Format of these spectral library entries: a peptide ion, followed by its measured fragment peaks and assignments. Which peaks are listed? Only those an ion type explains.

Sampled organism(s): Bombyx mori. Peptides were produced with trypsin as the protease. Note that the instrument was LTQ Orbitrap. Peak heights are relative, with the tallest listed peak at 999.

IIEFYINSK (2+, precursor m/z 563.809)
227.174	63	b2
348.187	59	y3
461.270	73	y4
503.283	38	b4
624.334	135	y5
771.402	297	y6
779.435	56	b6
900.443	999	y7
Est. probability: 0.99